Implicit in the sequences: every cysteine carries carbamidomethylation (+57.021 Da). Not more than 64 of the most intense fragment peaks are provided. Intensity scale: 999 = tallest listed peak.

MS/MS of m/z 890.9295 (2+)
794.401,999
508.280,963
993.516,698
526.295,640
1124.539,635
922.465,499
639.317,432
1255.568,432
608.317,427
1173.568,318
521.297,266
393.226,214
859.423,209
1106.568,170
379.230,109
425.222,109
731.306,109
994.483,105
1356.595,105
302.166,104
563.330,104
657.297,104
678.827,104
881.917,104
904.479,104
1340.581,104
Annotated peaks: y3 = 393.226 | b5-H2O = 508.280 | y4 = 521.297 | b5 = 526.295 | y5 = 608.317 | b6-H2O = 639.317 | y11^2 = 678.827 | y6 = 794.401 | b8 = 859.423 | precursor-H2O^2 = 881.917 | y7 = 922.465 | y9 = 1124.539 | b10 = 1173.568 | y10 = 1255.568 | y11 = 1356.595
Best hit: (pyro)-QLSLTMMAQWSQFAR - very high
Elemental formula: C79H121N21O22S2
Theoretical neutral mass: 1779.8436 Da
Mass error: +0.4 ppm
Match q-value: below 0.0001
Residues whose order the peaks leave open: Q1-L4, M7-A8, F13-R15

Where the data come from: The origin of the sample is Mus musculus. Recorded for this sample: material: liver. The digestion used trypsin. What were the spectra measured on? TripleTOF 5600.